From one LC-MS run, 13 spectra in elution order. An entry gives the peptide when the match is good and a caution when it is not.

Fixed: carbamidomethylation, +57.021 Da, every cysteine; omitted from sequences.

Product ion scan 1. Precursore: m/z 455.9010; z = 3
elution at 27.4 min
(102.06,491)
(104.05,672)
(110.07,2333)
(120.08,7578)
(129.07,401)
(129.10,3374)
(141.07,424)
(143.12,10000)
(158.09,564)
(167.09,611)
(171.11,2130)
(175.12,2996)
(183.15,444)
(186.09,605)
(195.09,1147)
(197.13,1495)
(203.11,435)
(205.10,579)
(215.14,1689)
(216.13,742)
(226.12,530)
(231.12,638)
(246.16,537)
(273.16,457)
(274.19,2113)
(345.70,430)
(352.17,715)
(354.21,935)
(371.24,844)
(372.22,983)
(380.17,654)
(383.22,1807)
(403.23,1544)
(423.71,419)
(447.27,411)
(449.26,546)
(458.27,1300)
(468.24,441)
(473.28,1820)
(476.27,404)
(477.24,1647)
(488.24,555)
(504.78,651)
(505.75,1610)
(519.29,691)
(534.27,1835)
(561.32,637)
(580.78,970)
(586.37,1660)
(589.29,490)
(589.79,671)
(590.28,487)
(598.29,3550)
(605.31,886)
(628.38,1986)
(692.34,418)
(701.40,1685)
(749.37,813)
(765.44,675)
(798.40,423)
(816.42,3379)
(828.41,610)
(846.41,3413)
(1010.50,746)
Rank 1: AVGQGHN(deam)DLGGLAR
Match probability: 99%
Source protein: Tellurium resistance protein (FRAAL0606, Q0RT23)
Interpreted peaks: 175.12 [y1]; 246.16 [y2]; 473.28 [y5]; 586.37 [y6]; 701.40 [y7]; 816.42 [y8]; 477.24 [y9(2+)]; 1010.50 [y10]; 505.75 [y10(2+)]; 598.29 [y12(2+)]; 171.11 [b2]; 158.09 [y1-17]; 468.24 [y9-18(2+)]; 589.29 [y12-18(2+)]; 589.79 [y12-17(2+)]; 143.12 [a2]; 167.09 [int(GH-28)]; 186.09 [int(GQ)]; 195.09 [int(GH)]; 380.17 [int(GQGH)]; 110.07 [H immonium]

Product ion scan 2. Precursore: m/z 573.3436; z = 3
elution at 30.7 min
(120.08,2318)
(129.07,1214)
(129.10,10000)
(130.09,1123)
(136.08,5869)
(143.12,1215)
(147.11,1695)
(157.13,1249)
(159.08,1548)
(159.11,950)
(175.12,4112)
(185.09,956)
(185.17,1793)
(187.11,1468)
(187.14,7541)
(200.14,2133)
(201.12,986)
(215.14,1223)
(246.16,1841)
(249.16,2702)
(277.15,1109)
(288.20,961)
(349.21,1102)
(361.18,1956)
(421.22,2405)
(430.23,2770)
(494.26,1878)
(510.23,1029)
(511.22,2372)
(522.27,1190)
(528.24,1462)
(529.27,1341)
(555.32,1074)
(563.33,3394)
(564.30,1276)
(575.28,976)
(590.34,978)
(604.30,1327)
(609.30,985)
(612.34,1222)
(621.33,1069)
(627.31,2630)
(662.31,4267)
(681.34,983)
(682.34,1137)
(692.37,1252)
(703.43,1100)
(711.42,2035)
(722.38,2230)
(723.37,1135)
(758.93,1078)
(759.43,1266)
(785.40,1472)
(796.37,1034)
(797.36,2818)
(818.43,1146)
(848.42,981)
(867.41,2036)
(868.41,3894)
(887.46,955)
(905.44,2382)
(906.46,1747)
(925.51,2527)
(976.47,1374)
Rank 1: AKIEDSKQLIQITTK isolated at M+2
Match probability: 50%
Interpreted peaks: 147.11 [y1]; 349.21 [y3]; 590.34 [y5]; 703.43 [y6]; 758.93 [y13(2+)]; 200.14 [b2]; 129.10 [y1-18]; 130.09 [y1-17]; 627.31 [b6-17]; 555.32 [b10-17(2+)]; 759.43 [y13(2+)+i]

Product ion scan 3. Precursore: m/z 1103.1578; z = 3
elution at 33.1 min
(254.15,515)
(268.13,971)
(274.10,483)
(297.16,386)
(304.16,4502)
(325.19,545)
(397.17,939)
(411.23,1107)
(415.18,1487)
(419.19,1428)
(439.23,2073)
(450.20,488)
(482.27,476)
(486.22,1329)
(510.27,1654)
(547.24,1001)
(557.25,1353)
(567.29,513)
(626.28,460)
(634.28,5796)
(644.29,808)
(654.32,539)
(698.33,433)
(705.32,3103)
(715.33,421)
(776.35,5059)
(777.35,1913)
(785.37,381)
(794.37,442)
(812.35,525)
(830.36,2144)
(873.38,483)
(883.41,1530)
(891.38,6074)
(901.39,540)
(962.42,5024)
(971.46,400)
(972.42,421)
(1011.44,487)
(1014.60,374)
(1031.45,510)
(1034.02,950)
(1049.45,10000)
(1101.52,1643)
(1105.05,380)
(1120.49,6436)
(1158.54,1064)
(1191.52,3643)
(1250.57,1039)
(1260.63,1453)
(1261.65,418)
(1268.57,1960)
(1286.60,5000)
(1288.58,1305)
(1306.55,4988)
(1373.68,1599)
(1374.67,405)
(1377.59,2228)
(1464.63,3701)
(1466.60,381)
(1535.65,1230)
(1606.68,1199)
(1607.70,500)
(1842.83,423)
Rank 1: GGAPGVAGSTGASSTGAPSTEAASADAASADAASQDER isolated at M+1
Match probability: 99%
Source protein: Putative pre-16S rRNA nuclease (FRAAL5251, Q0RF66)
Interpreted peaks: 304.16 [y2]; 419.19 [y3]; 547.24 [y4]; 634.28 [y5]; 705.32 [y6]; 776.35 [y7]; 891.38 [y8]; 962.42 [y9]; 1049.45 [y10]; 1120.49 [y11]; 1191.52 [y12]; 1306.55 [y13]; 1377.59 [y14]; 1464.63 [y15]; 1535.65 [y16]; 1606.68 [y17]; 439.23 [b6]; 510.27 [b7]; 567.29 [b8]; 654.32 [b9]; 1158.54 [b15]; 1286.60 [b17]; 1842.83 [b23]; 873.38 [y8-18]; 1031.45 [y10-18]; 1268.57 [b17-18]; 411.23 [a6]; 482.27 [a7]; 254.15 [int(PGV)]; 274.10 [int(SAD)]; 325.19 [int(APGV)]; 415.18 [int(PSTE)]; 486.22 [int(PSTEA)]; 557.25 [int(PSTEAA)]

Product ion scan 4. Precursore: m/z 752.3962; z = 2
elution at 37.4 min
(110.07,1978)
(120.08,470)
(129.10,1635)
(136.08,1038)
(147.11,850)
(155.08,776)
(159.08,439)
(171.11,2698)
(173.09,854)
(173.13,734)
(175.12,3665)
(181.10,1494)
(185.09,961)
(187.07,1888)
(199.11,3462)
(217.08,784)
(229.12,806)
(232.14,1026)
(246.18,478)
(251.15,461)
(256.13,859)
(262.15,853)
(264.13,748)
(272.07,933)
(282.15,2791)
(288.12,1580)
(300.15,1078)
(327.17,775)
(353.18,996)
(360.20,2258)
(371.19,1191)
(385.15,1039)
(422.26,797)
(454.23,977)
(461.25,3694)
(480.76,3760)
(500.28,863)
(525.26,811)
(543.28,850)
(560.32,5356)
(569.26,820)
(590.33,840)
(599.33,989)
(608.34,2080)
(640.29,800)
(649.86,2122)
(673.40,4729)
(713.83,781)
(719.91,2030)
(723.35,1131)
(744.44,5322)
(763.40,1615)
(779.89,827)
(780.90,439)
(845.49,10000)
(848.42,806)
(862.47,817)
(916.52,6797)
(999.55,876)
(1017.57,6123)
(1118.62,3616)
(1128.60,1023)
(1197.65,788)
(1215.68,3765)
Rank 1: ADTPTTATAIVTGAGR isolated at M+1
Match probability: 99%
Source protein: Short-chain dehydrogenase/reductase (FRAAL6450, Q0RBV7)
Interpreted peaks: 175.12 [y1]; 232.14 [y2]; 360.20 [y4]; 461.25 [y5]; 560.32 [y6]; 673.40 [y7]; 744.44 [y8]; 845.49 [y9]; 916.52 [y10]; 1017.57 [y11]; 1118.62 [y12]; 1215.68 [y13]; 608.34 [y13(2+)]; 187.07 [b2]; 288.12 [b3]; 999.55 [y11-18]; 500.28 [y11-18(2+)]; 1197.65 [y13-18]; 599.33 [y13-18(2+)]; 649.86 [y14-18(2+)]; 569.26 [b6-18]; 640.29 [b7-18]; 159.08 [a2]; 155.08 [int(TA-18)]; 171.11 [int(TP-28)]; 173.09 [int(TA)]; 181.10 [int(TP-18)]; 199.11 [int(TP)]; 217.08 [int(DT)]; 282.15 [int(TPT-18)]; 300.15 [int(TPT)]; 371.19 [int(PTTA)]; 543.28 [int(PTTATA)]

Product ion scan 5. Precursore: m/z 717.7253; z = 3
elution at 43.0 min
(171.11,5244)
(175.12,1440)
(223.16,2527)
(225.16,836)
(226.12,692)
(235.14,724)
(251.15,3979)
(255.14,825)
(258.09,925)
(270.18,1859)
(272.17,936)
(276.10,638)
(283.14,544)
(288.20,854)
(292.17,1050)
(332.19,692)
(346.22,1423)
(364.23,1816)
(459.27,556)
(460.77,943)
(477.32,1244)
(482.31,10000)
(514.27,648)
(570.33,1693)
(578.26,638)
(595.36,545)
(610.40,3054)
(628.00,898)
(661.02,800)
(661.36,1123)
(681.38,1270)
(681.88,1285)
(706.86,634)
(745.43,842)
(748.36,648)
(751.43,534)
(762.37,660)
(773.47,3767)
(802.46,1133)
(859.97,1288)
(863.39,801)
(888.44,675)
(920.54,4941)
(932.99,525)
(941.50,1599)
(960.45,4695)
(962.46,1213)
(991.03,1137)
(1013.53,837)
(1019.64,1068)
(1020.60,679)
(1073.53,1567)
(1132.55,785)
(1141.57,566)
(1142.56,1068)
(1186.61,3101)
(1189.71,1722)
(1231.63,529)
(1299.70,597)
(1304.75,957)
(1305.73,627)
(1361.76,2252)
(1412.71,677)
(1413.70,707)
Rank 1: AVVYDNKGN(deam)GLVFYKPLPR
Match probability: 99%
Source protein: VOC domain-containing protein (FRAAL4180, Q0RI50)
Interpreted peaks: 175.12 [y1]; 272.17 [y2]; 482.31 [y4]; 610.40 [y5]; 773.47 [y6]; 920.54 [y7]; 460.77 [y7(2+)]; 1189.71 [y10]; 595.36 [y10(2+)]; 1304.75 [y11]; 1361.76 [y12]; 681.38 [y12(2+)]; 745.43 [y13(2+)]; 802.46 [y14(2+)]; 859.97 [y15(2+)]; 941.50 [y16(2+)]; 628.00 [y16(3+)]; 991.03 [y17(2+)]; 661.02 [y17(3+)]; 171.11 [b2]; 270.18 [b3]; 962.46 [b9]; 1231.63 [b12]; 255.14 [y2-17]; 292.17 [int(YK)]; 661.36 [y17(3+)+i]; 681.88 [y12(2+)+i]

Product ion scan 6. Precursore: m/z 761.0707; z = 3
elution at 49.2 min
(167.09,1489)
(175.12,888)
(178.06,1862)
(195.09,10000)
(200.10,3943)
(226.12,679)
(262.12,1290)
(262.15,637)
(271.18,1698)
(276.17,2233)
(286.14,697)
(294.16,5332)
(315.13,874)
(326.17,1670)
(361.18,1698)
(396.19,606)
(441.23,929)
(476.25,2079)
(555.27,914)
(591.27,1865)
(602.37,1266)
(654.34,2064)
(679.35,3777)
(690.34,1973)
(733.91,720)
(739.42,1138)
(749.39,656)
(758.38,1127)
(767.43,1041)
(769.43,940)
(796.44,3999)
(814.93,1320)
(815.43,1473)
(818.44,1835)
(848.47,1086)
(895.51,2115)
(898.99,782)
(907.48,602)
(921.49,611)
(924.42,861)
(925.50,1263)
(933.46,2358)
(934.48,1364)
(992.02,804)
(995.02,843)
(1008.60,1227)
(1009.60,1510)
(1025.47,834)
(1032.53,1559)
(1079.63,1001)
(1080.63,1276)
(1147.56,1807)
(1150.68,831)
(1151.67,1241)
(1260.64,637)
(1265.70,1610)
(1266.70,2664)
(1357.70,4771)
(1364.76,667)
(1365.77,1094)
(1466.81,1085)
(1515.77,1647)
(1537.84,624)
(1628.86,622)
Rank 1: AGAVDATSAATVDAALVGHGALVSR isolated at M+1
Match probability: 99%
Source protein: Nicotinate-nucleotide pyrophosphorylase [carboxylating] (nadC, Q0RB91)
Interpreted peaks: 175.12 [y1]; 262.15 [y2]; 602.37 [y6]; 739.42 [y7]; 796.44 [y8]; 895.51 [y9]; 1008.60 [y10]; 1079.63 [y11]; 1150.68 [y12]; 1265.70 [y13]; 1364.76 [y14]; 200.10 [b3]; 925.50 [y20-17(2+)]; 1032.53 [y22-17(2+)]; 396.19 [b5-18]; 286.14 [int(AVD)]; 294.16 [int(VGH)]; 1009.60 [y10+i]; 1080.63 [y11+i]; 1151.67 [y12+i]; 1266.70 [y13+i]; 1365.77 [y14+i]

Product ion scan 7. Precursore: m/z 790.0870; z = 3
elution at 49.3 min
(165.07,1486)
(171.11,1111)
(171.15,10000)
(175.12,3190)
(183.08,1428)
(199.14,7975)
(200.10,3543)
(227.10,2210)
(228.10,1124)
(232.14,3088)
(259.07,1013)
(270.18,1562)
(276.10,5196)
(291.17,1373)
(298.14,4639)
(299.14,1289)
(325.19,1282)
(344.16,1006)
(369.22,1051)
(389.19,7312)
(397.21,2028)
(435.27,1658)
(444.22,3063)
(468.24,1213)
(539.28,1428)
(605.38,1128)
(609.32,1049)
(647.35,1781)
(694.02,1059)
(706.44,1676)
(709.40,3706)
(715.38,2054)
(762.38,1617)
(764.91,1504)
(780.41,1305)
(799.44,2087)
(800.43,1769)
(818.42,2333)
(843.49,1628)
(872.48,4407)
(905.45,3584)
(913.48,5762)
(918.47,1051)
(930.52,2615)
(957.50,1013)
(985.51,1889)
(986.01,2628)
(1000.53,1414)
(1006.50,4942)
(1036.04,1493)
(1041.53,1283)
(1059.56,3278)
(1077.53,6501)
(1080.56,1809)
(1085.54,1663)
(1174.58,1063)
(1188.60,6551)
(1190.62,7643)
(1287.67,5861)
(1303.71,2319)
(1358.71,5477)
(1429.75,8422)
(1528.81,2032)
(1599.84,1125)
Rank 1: VVAQGSPEAVAAVEESHTAVFLR isolated at M+1
Match probability: 95%
Source protein: UvrABC system protein A (uvrA, Q0RGZ8)
Interpreted peaks: 175.12 [y1]; 435.27 [y3]; 605.38 [y5]; 843.49 [y7]; 930.52 [y8]; 1059.56 [y9]; 1188.60 [y10]; 1287.67 [y11]; 1358.71 [y12]; 1429.75 [y13]; 715.38 [y13(2+)]; 1528.81 [y14]; 764.91 [y14(2+)]; 1599.84 [y15]; 800.43 [y15(2+)]; 913.48 [y17(2+)]; 985.51 [y19(2+)]; 199.14 [b2]; 270.18 [b3]; 1080.56 [b12]; 171.15 [a2]; 171.11 [int(VA)]; 200.10 [int(AQ)]; 227.10 [int(PE)]; 298.14 [int(PEA)]; 344.16 [int(AQGS)]; 397.21 [int(PEAV)]; 468.24 [int(PEAVA)]; 539.28 [int(PEAVAA)]; 986.01 [y19(2+)+i]

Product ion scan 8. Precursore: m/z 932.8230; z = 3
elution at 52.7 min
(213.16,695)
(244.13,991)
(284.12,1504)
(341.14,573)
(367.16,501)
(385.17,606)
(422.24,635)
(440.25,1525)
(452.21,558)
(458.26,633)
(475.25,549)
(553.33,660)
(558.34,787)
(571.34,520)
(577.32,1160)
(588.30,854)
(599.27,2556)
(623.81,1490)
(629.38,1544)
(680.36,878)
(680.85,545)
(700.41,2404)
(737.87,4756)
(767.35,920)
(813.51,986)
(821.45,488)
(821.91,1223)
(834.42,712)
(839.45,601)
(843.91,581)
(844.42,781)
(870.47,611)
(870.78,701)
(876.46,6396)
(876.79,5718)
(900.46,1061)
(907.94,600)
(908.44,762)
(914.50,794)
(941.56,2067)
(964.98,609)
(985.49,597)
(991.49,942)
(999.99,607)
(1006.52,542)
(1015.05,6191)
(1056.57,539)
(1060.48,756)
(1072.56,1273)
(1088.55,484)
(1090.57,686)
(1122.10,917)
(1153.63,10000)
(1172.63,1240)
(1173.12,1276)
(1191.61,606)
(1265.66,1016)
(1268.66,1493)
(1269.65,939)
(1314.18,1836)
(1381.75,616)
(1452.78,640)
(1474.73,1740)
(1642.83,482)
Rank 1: PAPGETVDPSRVHALDPDQLAAAVAAAR isolated at M+1
Match probability: 99%
Source protein: Phenylalanine--tRNA ligase alpha subunit (pheS, Q0RFA3)
Interpreted peaks: 558.34 [y6]; 629.38 [y7]; 700.41 [y8]; 813.51 [y9]; 941.56 [y10]; 1056.57 [y11]; 1153.63 [y12]; 577.32 [y12(2+)]; 1268.66 [y13]; 1381.75 [y14]; 1452.78 [y15]; 1015.05 [y20(2+)]; 1072.56 [y21(2+)]; 1122.10 [y22(2+)]; 1172.63 [y23(2+)]; 1265.66 [y25(2+)]; 1314.18 [y26(2+)]; 452.21 [b5]; 767.35 [b8]; 1642.83 [b16]; 821.91 [b16(2+)]; 914.50 [y18-17(2+)]; 284.12 [int(PGE)]; 341.14 [int(PDQ)]; 385.17 [int(PGET)]; 599.27 [int(PGETVD)]

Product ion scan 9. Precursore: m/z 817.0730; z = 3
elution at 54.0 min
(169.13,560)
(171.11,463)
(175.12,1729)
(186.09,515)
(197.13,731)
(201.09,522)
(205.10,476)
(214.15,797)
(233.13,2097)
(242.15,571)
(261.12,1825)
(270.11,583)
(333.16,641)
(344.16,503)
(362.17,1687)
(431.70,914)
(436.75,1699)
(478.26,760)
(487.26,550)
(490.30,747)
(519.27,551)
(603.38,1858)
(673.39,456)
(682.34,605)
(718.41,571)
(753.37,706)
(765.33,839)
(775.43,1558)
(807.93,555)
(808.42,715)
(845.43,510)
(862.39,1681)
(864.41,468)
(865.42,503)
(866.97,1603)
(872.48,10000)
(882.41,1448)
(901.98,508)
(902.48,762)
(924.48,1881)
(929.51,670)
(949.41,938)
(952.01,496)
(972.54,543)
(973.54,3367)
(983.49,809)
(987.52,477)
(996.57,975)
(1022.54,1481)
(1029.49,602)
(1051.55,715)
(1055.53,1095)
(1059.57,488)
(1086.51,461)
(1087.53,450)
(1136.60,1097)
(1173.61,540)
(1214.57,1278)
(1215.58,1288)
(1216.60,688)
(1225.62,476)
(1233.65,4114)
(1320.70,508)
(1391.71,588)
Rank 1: FGKWYAEFGQPYTPGDITLTR isolated at M+2
Match probability: 99%
Source protein: SnoaL-like domain-containing protein (FRAAL3378, Q0RKD6)
Interpreted peaks: 175.12 [y1]; 490.30 [y4]; 603.38 [y5]; 718.41 [y6]; 775.43 [y7]; 872.48 [y8]; 436.75 [y8(2+)]; 973.54 [y9]; 487.26 [y9(2+)]; 1136.60 [y10]; 1233.65 [y11]; 205.10 [b2]; 519.27 [b4]; 682.34 [b5]; 753.37 [b6]; 882.41 [b7]; 1029.49 [b8]; 1086.51 [b9]; 1214.57 [b10]; 865.42 [b15(2+)]; 478.26 [y9-18(2+)]; 333.16 [b5-17(2+)]; 864.41 [b7-18]; 186.09 [int(GQ)]; 201.09 [int(AE)]; 233.13 [int(PY-28)]; 261.12 [int(PY)]; 270.11 [int(PGD)]; 344.16 [int(PYT-18)]; 362.17 [int(PYT)]; 1215.58 [b10+i]

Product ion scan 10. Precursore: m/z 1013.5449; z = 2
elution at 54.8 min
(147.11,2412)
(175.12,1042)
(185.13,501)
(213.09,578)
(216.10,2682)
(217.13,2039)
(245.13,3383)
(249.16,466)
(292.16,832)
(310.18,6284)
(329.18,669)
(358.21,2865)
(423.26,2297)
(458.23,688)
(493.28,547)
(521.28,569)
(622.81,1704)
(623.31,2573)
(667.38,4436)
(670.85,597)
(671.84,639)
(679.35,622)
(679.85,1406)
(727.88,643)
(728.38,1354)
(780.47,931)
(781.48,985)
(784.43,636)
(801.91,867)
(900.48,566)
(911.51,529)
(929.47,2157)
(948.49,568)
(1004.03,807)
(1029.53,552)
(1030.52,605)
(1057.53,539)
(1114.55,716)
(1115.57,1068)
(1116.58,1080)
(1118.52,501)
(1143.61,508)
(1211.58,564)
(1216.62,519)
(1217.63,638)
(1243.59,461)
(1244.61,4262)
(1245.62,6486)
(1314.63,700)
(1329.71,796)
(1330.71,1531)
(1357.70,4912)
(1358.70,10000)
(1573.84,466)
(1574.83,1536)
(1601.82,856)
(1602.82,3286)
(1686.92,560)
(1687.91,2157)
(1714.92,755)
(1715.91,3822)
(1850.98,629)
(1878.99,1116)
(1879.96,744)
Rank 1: SQIESIRDSVELPFLYK isolated at M+2
Match probability: 99%
Source protein: Proteasome-associated ATPase (arc, Q0RLU1)
Interpreted peaks: 147.11 [y1]; 310.18 [y2]; 423.26 [y3]; 667.38 [y5]; 780.47 [y6]; 216.10 [b2]; 329.18 [b3]; 929.47 [b8]; 1115.57 [b10]; 1244.61 [b11]; 622.81 [b11(2+)]; 1357.70 [b12]; 679.35 [b12(2+)]; 727.88 [b13(2+)]; 1601.82 [b14]; 292.16 [y2-18]; 1216.62 [a11]; 1004.03 [precursor-17(2+)]; 358.21 [int(LPF)]; 521.28 [int(PFLY)]; 623.31 [b11(2+)+i]; 679.85 [b12(2+)+i]; 728.38 [b13(2+)+i]; 781.48 [y6+i]; 1116.58 [b10+i]; 1217.63 [a11+i]; 1245.62 [b11+i]; 1358.70 [b12+i]; 1602.82 [b14+i]

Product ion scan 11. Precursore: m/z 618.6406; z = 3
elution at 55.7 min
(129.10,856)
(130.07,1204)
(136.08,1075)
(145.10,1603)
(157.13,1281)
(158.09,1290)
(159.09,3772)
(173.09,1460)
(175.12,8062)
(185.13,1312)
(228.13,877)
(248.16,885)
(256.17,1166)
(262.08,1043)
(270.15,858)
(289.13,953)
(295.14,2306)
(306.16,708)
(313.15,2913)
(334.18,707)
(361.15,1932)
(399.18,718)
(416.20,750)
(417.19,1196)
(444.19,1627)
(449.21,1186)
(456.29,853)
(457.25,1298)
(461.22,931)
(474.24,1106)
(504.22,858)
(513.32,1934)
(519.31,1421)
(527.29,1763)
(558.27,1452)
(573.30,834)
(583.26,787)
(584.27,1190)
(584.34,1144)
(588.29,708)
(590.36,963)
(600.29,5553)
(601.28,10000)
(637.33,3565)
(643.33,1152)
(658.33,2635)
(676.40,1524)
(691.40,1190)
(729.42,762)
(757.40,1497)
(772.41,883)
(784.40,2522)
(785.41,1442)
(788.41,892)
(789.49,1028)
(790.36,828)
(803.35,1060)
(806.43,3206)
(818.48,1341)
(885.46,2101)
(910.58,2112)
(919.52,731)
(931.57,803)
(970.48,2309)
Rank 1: TCVIVDDMIDTAGTITK isolated at M+1
Match probability: 90%
Source protein: Ribose-phosphate pyrophosphokinase (prs, Q0RCC1)
Interpreted peaks: 248.16 [y2]; 519.31 [y5]; 590.36 [y6]; 691.40 [y7]; 806.43 [y8]; 919.52 [y9]; 262.08 [b2]; 361.15 [b3]; 474.24 [b4]; 573.30 [b5]; 803.35 [b7]; 129.10 [y1-18]; 788.41 [y8-18]

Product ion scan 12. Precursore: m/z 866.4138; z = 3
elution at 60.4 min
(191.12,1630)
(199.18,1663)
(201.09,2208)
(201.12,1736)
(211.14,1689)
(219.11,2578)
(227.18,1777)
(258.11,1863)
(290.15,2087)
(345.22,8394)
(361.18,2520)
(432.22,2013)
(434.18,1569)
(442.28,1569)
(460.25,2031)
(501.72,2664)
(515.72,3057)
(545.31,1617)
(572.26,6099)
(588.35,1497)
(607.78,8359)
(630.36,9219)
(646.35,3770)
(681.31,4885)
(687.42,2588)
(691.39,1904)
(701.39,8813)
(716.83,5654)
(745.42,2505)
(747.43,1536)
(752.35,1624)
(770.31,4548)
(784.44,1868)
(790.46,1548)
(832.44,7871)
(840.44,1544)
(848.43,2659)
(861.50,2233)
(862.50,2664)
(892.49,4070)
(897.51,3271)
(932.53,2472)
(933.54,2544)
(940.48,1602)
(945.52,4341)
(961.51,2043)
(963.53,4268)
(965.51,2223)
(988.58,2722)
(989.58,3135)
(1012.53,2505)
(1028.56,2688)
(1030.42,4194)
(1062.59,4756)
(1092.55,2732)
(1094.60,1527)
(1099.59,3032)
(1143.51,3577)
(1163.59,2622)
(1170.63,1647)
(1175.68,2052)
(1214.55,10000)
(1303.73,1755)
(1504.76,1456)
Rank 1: VPDPSCNPYLAFAAM(ox)LMAGLDGIR isolated at M+2
Match probability: 70%
Not ruled out: PVDPSCNPYLAFAAM(ox)LMAGLDGIR isolated at M+2 15%
Two adjacent residues could be the other way round.
Interpreted peaks, assuming the first: 345.22 [y3]; 460.25 [y4]; 630.36 [y6]; 701.39 [y7]; 832.44 [y8]; 945.52 [y9]; 1092.55 [y10]; 1163.59 [y11]; 770.31 [b7]; 1030.42 [b9]; 1143.51 [b10]; 1214.55 [b11]; 1028.56 [y10-64]; 1099.59 [y11-64]; 1170.63 [y12-64]; 290.15 [int(AFA)]

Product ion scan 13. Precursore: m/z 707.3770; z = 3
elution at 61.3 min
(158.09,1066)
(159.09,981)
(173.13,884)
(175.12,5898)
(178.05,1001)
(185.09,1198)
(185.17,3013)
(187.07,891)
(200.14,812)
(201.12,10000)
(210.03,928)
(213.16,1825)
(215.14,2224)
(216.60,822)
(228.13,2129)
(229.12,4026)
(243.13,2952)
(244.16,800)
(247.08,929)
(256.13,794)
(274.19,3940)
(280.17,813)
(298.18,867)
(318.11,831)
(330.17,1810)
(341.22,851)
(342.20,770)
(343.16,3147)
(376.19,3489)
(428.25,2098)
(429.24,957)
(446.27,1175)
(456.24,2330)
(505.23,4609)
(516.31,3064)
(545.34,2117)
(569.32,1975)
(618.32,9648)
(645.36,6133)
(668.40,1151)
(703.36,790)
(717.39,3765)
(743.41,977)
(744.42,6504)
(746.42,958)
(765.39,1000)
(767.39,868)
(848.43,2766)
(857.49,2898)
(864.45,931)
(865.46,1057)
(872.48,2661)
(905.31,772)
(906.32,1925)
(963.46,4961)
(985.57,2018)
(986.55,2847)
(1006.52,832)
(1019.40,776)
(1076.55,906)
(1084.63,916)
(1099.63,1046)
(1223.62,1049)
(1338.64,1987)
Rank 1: DIGGIIVIDFIDMVLESNR isolated at M+1
Match probability: 99%
Source protein: Ribonuclease E (FRAAL1923, Q0RPG0)
Interpreted peaks: 175.12 [y1]; 376.19 [y3]; 505.23 [y4]; 618.32 [y5]; 717.39 [y6]; 848.43 [y7]; 963.46 [y8]; 1076.55 [y9]; 1223.62 [y10]; 1338.64 [y11]; 229.12 [b2]; 343.16 [b4]; 456.24 [b5]; 569.32 [b6]; 668.40 [b7]; 158.09 [y1-17]; 767.39 [y13-17(2+)]; 201.12 [a2]; 428.25 [a5]; 185.17 [int(IV-28)]; 213.16 [int(IV)]; 215.14 [int(LE-28)]; 228.13 [int(IGG)]; 243.13 [int(LE)]; 247.08 [int(DM)]; 330.17 [int(LES)]; 341.22 [int(IGGI)]; 342.20 [int(VLE)]

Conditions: The sample analysed here came from Frankia alni ACN14a. Recorded for this sample: strain: ACN14a. Enzyme: trypsin. Instrument used: Q Exactive.